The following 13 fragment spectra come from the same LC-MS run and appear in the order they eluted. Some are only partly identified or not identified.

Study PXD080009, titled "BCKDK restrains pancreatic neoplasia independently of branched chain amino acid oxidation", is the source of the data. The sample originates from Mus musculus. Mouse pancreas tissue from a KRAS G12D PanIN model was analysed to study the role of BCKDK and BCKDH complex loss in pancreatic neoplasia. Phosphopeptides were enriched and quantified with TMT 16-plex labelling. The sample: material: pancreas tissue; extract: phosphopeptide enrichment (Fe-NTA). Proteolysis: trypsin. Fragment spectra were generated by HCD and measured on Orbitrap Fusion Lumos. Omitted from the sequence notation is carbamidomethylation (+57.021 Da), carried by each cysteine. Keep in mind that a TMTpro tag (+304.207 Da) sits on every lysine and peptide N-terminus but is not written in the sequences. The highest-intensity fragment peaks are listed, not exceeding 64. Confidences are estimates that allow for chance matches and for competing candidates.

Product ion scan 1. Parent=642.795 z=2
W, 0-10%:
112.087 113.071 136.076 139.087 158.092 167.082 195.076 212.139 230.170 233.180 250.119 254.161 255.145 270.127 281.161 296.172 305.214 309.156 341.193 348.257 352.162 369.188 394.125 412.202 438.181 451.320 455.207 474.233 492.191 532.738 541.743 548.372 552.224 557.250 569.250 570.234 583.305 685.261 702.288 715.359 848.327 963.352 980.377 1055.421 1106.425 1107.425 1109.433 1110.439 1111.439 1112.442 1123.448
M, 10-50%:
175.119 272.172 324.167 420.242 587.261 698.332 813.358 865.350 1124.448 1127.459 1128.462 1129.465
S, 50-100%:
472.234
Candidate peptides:
1. DYDDMS[Dehydrated]PR [probable, 90%]
Calculated mass: 1283.5777 Da | Share of listed intensity explained: 62% | Bonds covered: 7 of 7 | From protein: Heterogeneous nuclear ribonucleoprotein K (Hnrnpk, P61979) | Species: Mus musculus | Stretches of unproven order: none
Peak assignments:
175.119	y(1)
272.172	y(2)
341.193	y(3)
472.234	y(4)
587.261	y(5)
702.288	y(6)
865.350	y(7)
420.242	b(1)
583.305	b(2)
698.332	b(3)
813.358	b(4)
158.092	y(1)-NH3
254.161	y(2)-H2O
255.145	y(2)-NH3
324.167	y(3)-NH3
455.207	y(4)-NH3
569.250	y(5)-H2O
570.234	y(5)-NH3
685.261	y(6)-NH3
848.327	y(7)-NH3
139.087	int. S[Dehydrated]P-CO
167.082	int. S[Dehydrated]P
394.125	int. YDD
112.087	immonium R-NH3
136.076	immonium Y
305.214	cleaved tag

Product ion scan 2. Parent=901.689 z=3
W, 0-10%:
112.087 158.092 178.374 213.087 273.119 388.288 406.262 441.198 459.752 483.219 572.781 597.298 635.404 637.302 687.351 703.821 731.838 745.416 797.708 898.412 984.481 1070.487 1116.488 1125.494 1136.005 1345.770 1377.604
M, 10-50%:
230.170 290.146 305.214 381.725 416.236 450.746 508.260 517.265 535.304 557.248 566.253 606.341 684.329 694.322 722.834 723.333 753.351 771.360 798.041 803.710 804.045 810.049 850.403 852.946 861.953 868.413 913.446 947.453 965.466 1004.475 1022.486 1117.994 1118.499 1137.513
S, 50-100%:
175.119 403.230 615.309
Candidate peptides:
1. TEARS[Phospho]S[Phospho]DEENGPPSS[Phospho]PDLDR [probable, 90%]
Calculated mass: 2702.0472 Da | Share of listed intensity explained: 49% | Bonds covered: 8 of 19 | From protein: Proline-rich AKT1 substrate 1 (Akt1s1, Q9D1F4) | Species: Mus musculus | Stretches of unproven order: S5-S15, P16-D17
Peak assignments:
175.119	y(1)
290.146	y(2)
403.230	y(3)
615.309	y(5)
406.262	b(1)
535.304	b(2)
606.341	b(3)
381.725	b(4)²⁺
158.092	y(1)-NH3
273.119	y(2)-NH3
597.298	y(5)-H2O
684.329	y(6)-H3PO4
771.360	y(7)-H3PO4
868.413	y(8)-H3PO4
965.466	y(9)-H3PO4
1022.486	y(10)-H3PO4
745.416	b(4)-NH3
416.236	b(5)-H3PO4²⁺
557.248	b(7)-H3PO4²⁺
213.087	int. PD
441.198	int. PDLD
112.087	immonium R-NH3
305.214	cleaved tag

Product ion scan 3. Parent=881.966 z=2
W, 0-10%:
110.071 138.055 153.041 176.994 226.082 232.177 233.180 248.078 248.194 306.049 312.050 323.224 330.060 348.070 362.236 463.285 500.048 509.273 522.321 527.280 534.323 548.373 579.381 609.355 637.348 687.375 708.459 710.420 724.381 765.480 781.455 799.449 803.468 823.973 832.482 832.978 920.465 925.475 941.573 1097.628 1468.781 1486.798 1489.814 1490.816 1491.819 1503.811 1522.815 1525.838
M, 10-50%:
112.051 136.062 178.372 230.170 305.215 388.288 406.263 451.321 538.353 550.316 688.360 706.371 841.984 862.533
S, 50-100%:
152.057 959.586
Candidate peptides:
1. TGSSS[Phospho]PPGGLSK [confident, 99%]
Calculated mass: 1761.9159 Da | Share of listed intensity explained: 34% | Bonds covered: 10 of 11 | From protein: Paxillin (Pxn, Q8VI36) | Species: Mus musculus | Stretches of unproven order: G9-L10
Peak assignments:
451.321	y(1)
538.353	y(2)
708.459	y(4)
765.480	y(5)
862.533	y(6)
959.586	y(7)
406.263	b(1)
463.285	b(2)
550.316	b(3)
637.348	b(4)
941.573	y(7)-H2O
706.371	b(5)-H3PO4
522.321	a(3)
609.355	a(4)
832.978	prec-H3PO4²⁺
509.273	int. PPGGLS
305.215	cleaved tag

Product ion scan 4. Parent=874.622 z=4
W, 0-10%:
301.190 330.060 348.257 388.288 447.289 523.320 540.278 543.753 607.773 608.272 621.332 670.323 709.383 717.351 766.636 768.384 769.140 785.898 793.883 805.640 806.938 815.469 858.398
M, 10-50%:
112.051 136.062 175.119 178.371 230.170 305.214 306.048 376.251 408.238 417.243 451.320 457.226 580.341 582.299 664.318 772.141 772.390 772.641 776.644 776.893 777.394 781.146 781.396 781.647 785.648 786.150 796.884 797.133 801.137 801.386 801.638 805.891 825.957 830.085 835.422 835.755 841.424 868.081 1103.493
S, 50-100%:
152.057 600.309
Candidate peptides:
1. ARS[Phospho]VDALDDINRPGS[Phospho]TES[Phospho]GRSS[Phospho]PPSSGR [unlikely, 20%]
2. ARS[Phospho]VDALDDINRPGSTES[Phospho]GRS[Phospho]S[Phospho]PPSSGR [unlikely, 15%]
3. ARS[Phospho]VDALDDINRPGS[Phospho]TESGRS[Phospho]S[Phospho]PPSSGR [unlikely, 15%]
4. ARS[Phospho]VDALDDINRPGST[Phospho]ES[Phospho]GRSS[Phospho]PPSSGR [unlikely, 10%]
The doubt is over which residue is modified.
Peak assignments (best match):
175.119	y(1)
600.309	y(6)
376.251	b(1)
457.226	b(5)²⁺
664.318	b(9)²⁺
582.299	y(6)-H2O
301.190	b(3)-H3PO4²⁺
781.396	b(4)-NH3
815.469	b(5)-H3PO4
408.238	b(5)-H3PO4²⁺
540.278	b(7)-H2O²⁺
806.938	b(12)-H3PO4²⁺
348.257	a(1)
305.214	cleaved tag

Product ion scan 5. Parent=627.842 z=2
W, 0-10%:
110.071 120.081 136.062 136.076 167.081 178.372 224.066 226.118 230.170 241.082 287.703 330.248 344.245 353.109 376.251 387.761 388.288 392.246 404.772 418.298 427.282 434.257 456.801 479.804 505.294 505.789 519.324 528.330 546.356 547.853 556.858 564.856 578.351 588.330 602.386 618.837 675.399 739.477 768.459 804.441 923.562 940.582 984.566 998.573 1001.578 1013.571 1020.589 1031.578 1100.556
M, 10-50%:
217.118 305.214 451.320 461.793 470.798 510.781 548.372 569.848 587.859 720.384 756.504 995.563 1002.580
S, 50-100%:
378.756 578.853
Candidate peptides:
1. LRLS[Phospho]PSPT [probable, 95%]
Calculated mass: 1253.6705 Da | Share of listed intensity explained: 41% | Bonds covered: 2 of 7 | From protein: Prelamin-A/C (Lmna, P48678) | Species: Mus musculus | Cleavage: one end was not made by the enzyme | Stretches of unproven order: R2-S6, P7-T8
Peak assignments:
217.118	y(2)
418.298	b(1)
756.504	b(4)-H3PO4
378.756	b(4)-H3PO4²⁺
427.282	b(5)-H3PO4²⁺
940.582	b(6)-H3PO4
470.798	b(6)-H3PO4²⁺
510.781	b(6)-H2O²⁺
519.324	b(7)-H3PO4²⁺
578.853	prec-H3PO4²⁺
618.837	prec-H2O²⁺
305.214	cleaved tag

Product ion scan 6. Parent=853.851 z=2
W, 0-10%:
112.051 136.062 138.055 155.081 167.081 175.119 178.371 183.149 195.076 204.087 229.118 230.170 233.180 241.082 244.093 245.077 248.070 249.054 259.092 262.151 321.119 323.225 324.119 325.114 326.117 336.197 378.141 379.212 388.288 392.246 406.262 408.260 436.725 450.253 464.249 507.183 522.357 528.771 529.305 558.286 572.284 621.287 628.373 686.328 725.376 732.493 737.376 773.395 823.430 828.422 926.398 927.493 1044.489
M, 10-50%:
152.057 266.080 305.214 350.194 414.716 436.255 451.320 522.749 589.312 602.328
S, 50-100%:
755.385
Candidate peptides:
1. MPS[Phospho]PEVEEASCS [probable, 90%]
Calculated mass: 1705.6901 Da | Share of listed intensity explained: 20% | Bonds covered: 3 of 11 | From protein: BRCA1-A complex subunit RAP80 (Uimc1, Q5U5Q9) | Species: Mus musculus | Cleavage: one end was not made by the enzyme | Stretches of unproven order: P2-E5, V6-S10, C11-S12
Peak assignments:
266.080	y(2)
436.255	b(1)
926.398	b(5)
248.070	y(2)-H2O
602.328	b(3)-H3PO4
828.422	b(5)-H3PO4
927.493	b(6)-H3PO4
408.260	a(1)
305.214	cleaved tag

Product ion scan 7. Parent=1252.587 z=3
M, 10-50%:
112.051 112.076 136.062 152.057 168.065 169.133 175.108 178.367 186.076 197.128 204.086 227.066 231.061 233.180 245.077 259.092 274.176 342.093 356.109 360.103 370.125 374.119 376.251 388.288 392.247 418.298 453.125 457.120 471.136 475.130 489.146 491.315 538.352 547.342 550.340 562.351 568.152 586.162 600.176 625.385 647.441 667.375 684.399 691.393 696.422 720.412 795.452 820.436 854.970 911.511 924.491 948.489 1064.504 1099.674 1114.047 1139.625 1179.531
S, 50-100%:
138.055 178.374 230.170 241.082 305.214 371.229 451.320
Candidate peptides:
1. AYQKPENAAGS[Phospho]PDEEDYDYESQEK [likely, 65%]
2. AYQKPENAAGSPDEEDY[Phospho]DYESQEK [unlikely, 10%]
3. AYQKPENAAGSPDEEDYDY[Phospho]ESQEK [unlikely, 10%]
The doubt is over which residue is modified.
From protein: Microtubule-associated protein 1B (Map1b, P14873) | Species: Mus musculus
Peak assignments (best match):
451.320	y(1)
795.452	y(4)
924.491	y(5)
376.251	b(1)
667.375	b(3)
1099.674	b(4)
550.340	b(4)²⁺
720.412	b(7)²⁺
562.351	y(2)-H2O
691.393	y(3)-NH3
305.214	cleaved tag

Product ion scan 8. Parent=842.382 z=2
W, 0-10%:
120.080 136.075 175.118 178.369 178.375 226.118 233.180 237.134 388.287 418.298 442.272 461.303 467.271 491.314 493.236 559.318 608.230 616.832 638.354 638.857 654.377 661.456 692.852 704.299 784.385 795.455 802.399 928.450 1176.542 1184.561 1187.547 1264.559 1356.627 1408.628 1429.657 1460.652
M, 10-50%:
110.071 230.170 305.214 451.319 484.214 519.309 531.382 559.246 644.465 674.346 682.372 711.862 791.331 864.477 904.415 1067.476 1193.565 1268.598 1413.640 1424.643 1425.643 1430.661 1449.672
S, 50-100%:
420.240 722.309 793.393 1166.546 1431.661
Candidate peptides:
1. DVYLS[Phospho]PRDDGY [confident, 99%]
Calculated mass: 1682.7514 Da | Share of listed intensity explained: 50% | Bonds covered: 5 of 10 | Cleavage: one end was not made by the enzyme | Stretches of unproven order: P6-Y11
Peak assignments:
722.309	y(6)
420.240	b(1)
519.309	b(2)
682.372	b(3)
795.455	b(4)
608.230	y(5)-NH3
704.299	y(6)-H2O
791.331	y(7)-H3PO4
904.415	y(8)-H3PO4
1067.476	y(9)-H3PO4
1166.546	y(10)-H3PO4
864.477	b(5)-H3PO4
559.318	b(7)-H3PO4²⁺
616.832	b(8)-H3PO4²⁺
674.346	b(9)-H3PO4²⁺
491.314	a(2)
654.377	a(3)
793.393	prec-H3PO4²⁺
484.214	int. PRDD
136.075	immonium Y
305.214	cleaved tag

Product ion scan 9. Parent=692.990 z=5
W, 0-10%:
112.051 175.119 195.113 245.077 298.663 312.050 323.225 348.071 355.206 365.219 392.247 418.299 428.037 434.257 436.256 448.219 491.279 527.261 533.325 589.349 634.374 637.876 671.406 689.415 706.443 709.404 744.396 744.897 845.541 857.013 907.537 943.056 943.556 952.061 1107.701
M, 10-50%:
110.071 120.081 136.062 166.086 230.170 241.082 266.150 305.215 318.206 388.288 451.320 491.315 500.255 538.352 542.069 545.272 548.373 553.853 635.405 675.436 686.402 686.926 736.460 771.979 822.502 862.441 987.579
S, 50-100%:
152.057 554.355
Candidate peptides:
1. LQEKPPAVATSTAAPPPPSS[Phospho]PLPSK [likely, 75%]
2. LQEKPPAVATSTAAPPPPS[Phospho]SPLPSK [unlikely, 15%]
3. LQEKPPAVATS[Phospho]TAAPPPPSSPLPSK [unlikely, 10%]
The doubt is over which residue is modified.
Peak assignments (best match):
451.320	y(1)
538.352	y(2)
635.405	y(3)
318.206	y(3)²⁺
845.541	y(5)
744.396	y(11)²⁺
418.299	b(1)
1107.701	b(4)
554.355	b(4)²⁺
686.926	b(7)²⁺
736.460	b(8)²⁺
771.979	b(9)²⁺
822.502	b(10)²⁺
952.061	b(13)²⁺
987.579	b(14)²⁺
857.013	b(11)-H2O²⁺
907.537	b(12)-H2O²⁺
943.056	b(13)-H2O²⁺
943.556	b(13)-NH3²⁺
195.113	int. PP
266.150	int. PPA
365.219	int. PPAV
436.256	int. PPAVA
305.215	cleaved tag
744.897	y(11)²⁺ iso1

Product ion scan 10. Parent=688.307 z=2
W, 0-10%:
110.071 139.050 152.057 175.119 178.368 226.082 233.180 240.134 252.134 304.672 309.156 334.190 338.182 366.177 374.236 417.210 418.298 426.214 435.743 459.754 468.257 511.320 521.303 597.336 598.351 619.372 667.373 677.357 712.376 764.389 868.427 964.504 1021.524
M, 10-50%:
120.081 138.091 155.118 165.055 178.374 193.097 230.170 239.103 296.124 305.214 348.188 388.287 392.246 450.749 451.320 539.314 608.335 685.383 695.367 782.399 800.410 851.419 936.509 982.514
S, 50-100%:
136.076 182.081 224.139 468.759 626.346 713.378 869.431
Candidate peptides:
1. SFSSSS[Phospho]IGGY [probable, 95%]
Calculated mass: 1374.6029 Da | Share of listed intensity explained: 57% | Bonds covered: 8 of 9 | From protein: Desmoplakin (Dsp, E9Q557) | Species: Mus musculus | Cleavage: one end was not made by the enzyme | Stretches of unproven order: S6-I7
Peak assignments:
182.081	y(1)
239.103	y(2)
296.124	y(3)
392.246	b(1)
539.314	b(2)
626.346	b(3)
713.378	b(4)
800.410	b(5)
521.303	b(2)-H2O
608.335	b(3)-H2O
695.367	b(4)-H2O
782.399	b(5)-H2O
869.431	b(6)-H3PO4
982.514	b(7)-H3PO4
511.320	a(2)
598.351	a(3)
685.383	a(4)
120.081	immonium F
136.076	immonium Y
305.214	cleaved tag

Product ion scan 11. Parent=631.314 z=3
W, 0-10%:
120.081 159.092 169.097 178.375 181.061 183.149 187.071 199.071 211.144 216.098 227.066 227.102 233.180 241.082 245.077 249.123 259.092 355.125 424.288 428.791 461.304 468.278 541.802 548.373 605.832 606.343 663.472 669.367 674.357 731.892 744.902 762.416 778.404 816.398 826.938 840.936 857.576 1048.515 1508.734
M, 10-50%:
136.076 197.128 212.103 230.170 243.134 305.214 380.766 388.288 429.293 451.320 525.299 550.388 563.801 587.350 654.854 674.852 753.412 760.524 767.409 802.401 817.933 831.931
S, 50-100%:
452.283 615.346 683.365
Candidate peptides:
1. FYPNSGRLS[Phospho]GPAEL [probable, 95%]
Calculated mass: 1890.9202 Da | Share of listed intensity explained: 48% | Bonds covered: 4 of 13 | From protein: Melanoma inhibitory activity protein 2 (Mia2, Q91ZV0) | Species: Mus musculus | Cleavage: one end was not made by the enzyme | Stretches of unproven order: P3-R7, L8-A12, E13-L14
Peak assignments:
452.283	b(1)
615.346	b(2)
563.801	b(7)²⁺
816.398	b(12)²⁺
243.134	y(2)-H2O
654.854	b(9)-H3PO4²⁺
683.365	b(10)-H3PO4²⁺
731.892	b(11)-H3PO4²⁺
767.409	b(12)-H3PO4²⁺
831.931	b(13)-H3PO4²⁺
424.288	a(1)
587.350	a(2)
169.097	int. PA
212.103	int. PN
120.081	immonium F
136.076	immonium Y
305.214	cleaved tag

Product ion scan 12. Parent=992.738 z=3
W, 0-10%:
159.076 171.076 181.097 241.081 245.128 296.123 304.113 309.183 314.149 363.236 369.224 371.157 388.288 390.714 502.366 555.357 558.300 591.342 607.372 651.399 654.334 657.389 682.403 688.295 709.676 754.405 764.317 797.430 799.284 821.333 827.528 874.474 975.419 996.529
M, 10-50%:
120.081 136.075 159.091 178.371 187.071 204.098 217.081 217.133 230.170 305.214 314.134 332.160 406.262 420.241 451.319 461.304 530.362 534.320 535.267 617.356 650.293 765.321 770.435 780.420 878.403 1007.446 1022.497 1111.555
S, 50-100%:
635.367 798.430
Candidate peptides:
1. TQTYPTDWSDDES[Phospho]NNPFSSTDAN [unlikely, 35%]
2. TQTYPTDWS[Phospho]DDESNNPFSSTDAN [unlikely, 35%]
3. TQTYPTDWSDDESNNPFSS[Phospho]TDAN [unlikely, 10%]
4. TQTYPTDWSDDESNNPFS[Phospho]STDAN [unlikely, 5%]
The doubt is over which residue is modified.
From protein: Protein kinase C and casein kinase substrate in neurons protein 2 (Pacsin2, Q9WVE8) | Species: Mus musculus
Peak assignments (best match):
204.098	y(2)
406.262	b(1)
534.320	b(2)
635.367	b(3)
798.430	b(4)
996.529	b(6)
1111.555	b(7)
187.071	y(2)-NH3
821.333	y(8)-NH3
617.356	b(3)-H2O
780.420	b(4)-H2O
607.372	a(3)
770.435	a(4)
296.123	int. PTD-H2O
304.113	int. STD
314.134	int. PTD
314.149	int. PFS-H2O
332.160	int. PFS
120.081	immonium F
136.075	immonium Y
159.091	immonium W
305.214	cleaved tag

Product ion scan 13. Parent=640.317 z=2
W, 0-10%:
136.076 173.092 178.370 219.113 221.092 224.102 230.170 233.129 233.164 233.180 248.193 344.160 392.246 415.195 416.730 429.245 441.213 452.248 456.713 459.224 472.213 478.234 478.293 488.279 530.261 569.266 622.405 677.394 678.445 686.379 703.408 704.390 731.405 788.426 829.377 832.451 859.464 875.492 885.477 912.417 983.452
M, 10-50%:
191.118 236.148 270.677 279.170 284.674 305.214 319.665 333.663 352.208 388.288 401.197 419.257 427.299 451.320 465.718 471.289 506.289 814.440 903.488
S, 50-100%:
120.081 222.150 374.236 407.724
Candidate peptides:
1. S[Phospho]PPYTAFL [confident, 99%]
Calculated mass: 1278.6222 Da | Share of listed intensity explained: 29% | Bonds covered: 4 of 7 | From protein: Eukaryotic translation initiation factor 4B (Eif4b, Q8BGD9) | Species: Mus musculus | Cleavage: one end was not made by the enzyme | Stretches of unproven order: P3-Y4, T5-A6, F7-L8
Peak assignments:
279.170	y(2)
472.213	b(1)
569.266	b(2)
829.377	b(4)
471.289	b(2)-H3PO4
731.405	b(4)-H3PO4
832.451	b(5)-H3PO4
912.417	b(5)-H2O
903.488	b(6)-H3PO4
983.452	b(6)-H2O
459.224	int. PPYT
530.261	int. PPYTA
120.081	immonium F
136.076	immonium Y
305.214	cleaved tag